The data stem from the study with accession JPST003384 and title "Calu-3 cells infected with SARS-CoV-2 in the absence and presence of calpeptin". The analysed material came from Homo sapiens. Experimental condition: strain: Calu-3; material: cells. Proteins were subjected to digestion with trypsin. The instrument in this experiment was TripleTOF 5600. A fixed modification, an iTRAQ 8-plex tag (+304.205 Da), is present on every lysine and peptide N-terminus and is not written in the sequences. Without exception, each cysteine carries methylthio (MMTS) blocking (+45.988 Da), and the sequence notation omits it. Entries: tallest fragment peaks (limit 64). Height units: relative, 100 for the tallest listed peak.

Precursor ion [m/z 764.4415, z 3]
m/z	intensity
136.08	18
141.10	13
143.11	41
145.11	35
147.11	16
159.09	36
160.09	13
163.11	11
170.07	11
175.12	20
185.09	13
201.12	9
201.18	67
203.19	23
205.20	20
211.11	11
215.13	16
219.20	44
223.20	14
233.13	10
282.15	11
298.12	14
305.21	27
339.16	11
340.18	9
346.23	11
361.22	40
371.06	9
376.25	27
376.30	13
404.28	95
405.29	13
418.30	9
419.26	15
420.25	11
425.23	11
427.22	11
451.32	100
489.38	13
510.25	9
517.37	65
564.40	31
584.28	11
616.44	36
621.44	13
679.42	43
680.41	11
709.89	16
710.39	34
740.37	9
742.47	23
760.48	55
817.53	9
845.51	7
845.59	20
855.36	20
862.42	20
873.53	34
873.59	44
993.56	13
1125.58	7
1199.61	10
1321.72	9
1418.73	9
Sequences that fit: {"VLVSGLPPSGSWQDLK": "99%"}
Modified residues: only the fixed ones
Mass error: -5.2 ppm
Bonds covered: 10 of 15
Protein match: Serine/arginine-rich splicing factor 9 (SRSF9, Q13242)
Taxon: Homo sapiens
Precursor neutral mass: 2290.303 Da
What each peak is: 451.32 (y(1) +K) | 564.40 (y(2) +L) | 679.42 (y(3) +D) | 993.56 (y(5) +WQ) | 1321.72 (y(9)) | 709.89 (y(10)^2+ +P) | 404.28 (b(1) +V) | 517.37 (b(2) +L) | 616.44 (b(3) +V) | 760.48 (b(5) +SG) | 873.59 (b(6) +L) | 742.47 (b(5)-H2O) | 489.38 (a(2)) | 185.09 (internal PS) | 339.16 (internal PPSG) | 159.09 (imm W) | 305.21 (whole tag)